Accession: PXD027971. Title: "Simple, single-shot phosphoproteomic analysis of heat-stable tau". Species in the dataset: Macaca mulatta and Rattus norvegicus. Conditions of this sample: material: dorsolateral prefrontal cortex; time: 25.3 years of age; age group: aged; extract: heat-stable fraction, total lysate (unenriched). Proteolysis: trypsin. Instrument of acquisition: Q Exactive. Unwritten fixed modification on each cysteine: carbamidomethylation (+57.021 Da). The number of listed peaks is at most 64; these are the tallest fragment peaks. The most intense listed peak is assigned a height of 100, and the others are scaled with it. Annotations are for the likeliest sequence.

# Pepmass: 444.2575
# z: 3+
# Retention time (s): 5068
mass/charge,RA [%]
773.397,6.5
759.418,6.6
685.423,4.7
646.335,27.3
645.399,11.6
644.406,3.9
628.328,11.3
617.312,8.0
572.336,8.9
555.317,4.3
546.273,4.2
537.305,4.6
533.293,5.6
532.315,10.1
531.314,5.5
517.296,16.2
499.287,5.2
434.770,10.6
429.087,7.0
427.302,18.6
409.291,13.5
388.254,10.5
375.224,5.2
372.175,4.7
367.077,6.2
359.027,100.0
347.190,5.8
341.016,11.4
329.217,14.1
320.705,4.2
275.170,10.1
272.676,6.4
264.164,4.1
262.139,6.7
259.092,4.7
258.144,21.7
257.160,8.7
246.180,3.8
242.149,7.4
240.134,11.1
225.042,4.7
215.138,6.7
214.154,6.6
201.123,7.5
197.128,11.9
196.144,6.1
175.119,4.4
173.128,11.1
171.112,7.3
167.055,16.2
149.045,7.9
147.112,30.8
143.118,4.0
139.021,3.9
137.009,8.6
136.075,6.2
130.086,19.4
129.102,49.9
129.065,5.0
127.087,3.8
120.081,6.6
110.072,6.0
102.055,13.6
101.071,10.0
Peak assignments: 101.071 [immonium Q], 102.055 [immonium E], 129.102 [b2++], 130.086 [y1-NH3+], 147.112 [y1+], 257.160 [y2-H2O+], 258.144 [y2-NH3+], 275.170 [y2+], 372.175 [internal LEE], 388.254 [y3+], 499.287 [y4-H2O+], 517.296 [y4+], 555.317 [b5-NH3+], 572.336 [b5+], 628.328 [y5-H2O+], 646.335 [y5+], 685.423 [b6+], 759.418 [y6+]
Proposed sequence: KKDLSLEEIQK
Posterior probability: 99%
Other possibilities: n/a
Mods: none; Molecular formula: C58H103N15O20; Monoisotopic mass: 1329.7504 Da; Intensity explained: 38%; Backbone bonds with an ion: 7 of 10; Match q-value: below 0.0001; Neutral mass: 1329.751 Da